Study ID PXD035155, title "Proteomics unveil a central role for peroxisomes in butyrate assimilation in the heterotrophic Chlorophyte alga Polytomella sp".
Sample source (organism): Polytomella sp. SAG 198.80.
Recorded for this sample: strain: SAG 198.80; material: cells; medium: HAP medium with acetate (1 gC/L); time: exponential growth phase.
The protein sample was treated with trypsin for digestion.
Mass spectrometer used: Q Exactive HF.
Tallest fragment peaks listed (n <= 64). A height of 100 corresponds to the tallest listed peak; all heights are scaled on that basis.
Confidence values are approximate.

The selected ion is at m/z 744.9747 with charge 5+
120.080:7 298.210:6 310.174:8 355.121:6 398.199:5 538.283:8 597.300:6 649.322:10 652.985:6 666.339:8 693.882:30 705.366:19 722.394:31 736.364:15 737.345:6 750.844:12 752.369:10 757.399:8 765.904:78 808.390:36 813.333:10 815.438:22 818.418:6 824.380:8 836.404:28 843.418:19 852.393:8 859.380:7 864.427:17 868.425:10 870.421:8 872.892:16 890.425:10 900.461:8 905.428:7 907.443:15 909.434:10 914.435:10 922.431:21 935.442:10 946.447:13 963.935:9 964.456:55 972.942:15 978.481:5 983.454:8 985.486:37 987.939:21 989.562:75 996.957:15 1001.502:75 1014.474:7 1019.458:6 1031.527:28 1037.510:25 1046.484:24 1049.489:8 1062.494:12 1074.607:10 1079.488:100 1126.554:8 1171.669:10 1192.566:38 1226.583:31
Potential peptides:
1) FTDDIVKDDM[+15.9949]KHWPFTVVSGPGDKPLIQVEYK | fairly confident, 90%
Modified residues: oxidation on M10 | Molecular formula: C171H258N40O51S | Calculated mass: 3719.8545 Da | Mass error: -4.7 ppm | Bond coverage: 13 of 31 | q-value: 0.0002 | Protein match: Heat shock protein 70 (PPAR00522_LOCUS20718, A0A7S0YS78) | Residues: 79-110 | Residues whose order the peaks leave open: F1-D9, M10-W13, P21-K24, P25-I27, V29-E30, Y31-K32
Assigned peaks: Imm-F at 120.080, y2 at 310.174, int PGDK at 398.199, y4 at 538.283, y5-NH3 at 649.322, y5 at 666.339, y12²⁺ at 693.882, y13²⁺ at 722.394, y14-NH3²⁺ at 757.399, y14²⁺ at 765.904, y15²⁺ at 815.438, b13²⁺ at 824.380, b14²⁺ at 872.892, b15²⁺ at 946.447, b16-H2O²⁺ at 987.939, y8 at 989.562, b16²⁺ at 996.957, b17-H2O²⁺ at 1037.510, b17²⁺ at 1046.484, b9 at 1049.489